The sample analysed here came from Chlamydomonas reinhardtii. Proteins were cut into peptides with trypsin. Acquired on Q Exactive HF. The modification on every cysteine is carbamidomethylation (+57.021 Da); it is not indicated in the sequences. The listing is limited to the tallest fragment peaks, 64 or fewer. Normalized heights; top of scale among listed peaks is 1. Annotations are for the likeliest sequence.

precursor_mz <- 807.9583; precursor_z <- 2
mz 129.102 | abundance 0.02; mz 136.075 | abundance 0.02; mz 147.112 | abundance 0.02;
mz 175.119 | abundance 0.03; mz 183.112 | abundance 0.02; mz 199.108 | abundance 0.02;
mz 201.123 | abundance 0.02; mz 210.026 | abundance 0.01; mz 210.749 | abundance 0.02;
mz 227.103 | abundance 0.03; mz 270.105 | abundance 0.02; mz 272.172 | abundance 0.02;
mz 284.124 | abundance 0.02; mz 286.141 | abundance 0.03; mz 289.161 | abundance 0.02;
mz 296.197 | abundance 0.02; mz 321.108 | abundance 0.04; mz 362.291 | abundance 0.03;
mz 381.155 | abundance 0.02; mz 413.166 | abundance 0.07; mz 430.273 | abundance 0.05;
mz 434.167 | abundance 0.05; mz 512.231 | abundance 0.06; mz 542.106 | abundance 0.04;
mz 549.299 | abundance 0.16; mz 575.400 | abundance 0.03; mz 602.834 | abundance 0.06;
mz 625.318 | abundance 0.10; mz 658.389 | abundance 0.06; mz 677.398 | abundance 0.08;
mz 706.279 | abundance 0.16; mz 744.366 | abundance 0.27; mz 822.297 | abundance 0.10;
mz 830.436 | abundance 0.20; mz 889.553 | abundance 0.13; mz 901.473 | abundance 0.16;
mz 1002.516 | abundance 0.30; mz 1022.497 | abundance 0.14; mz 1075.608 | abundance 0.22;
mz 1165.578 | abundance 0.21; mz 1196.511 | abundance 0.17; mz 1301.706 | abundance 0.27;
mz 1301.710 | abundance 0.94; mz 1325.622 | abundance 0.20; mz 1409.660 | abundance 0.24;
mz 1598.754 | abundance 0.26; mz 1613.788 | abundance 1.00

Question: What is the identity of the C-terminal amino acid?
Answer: K (lysine).

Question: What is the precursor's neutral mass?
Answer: Taking the proton mass 1.00728 off the m/z and then multiplying by 2 gives 1613.902 Da.

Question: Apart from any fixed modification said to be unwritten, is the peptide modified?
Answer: No, none.

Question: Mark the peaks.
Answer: y1-H2O 129.10; y1 147.11; b2-H2O 183.11; b2 201.12; int(PEG) 284.12; int(GEV) 286.14; b3-H2O 296.20; int(PEGE) 413.17; int(PEGEV) 512.23; y5 549.30; y11²⁺ 602.83; int(PEGEVI) 625.32; y6 677.40; y8 889.55; y10 1075.61; y12 1301.71

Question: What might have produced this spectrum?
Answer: VTIPEGEVIKPGTFK [0.99]

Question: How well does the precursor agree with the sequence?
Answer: Theory gives m/z 807.9587; the error is then -0.5 ppm.

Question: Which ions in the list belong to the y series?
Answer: y1, y5, y6, y8, y10, y11 and y12.

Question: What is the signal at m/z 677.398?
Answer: m/z 677.398 is y6: the last 6 residues (KPGTFK), charge 1+.

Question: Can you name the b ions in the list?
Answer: b2.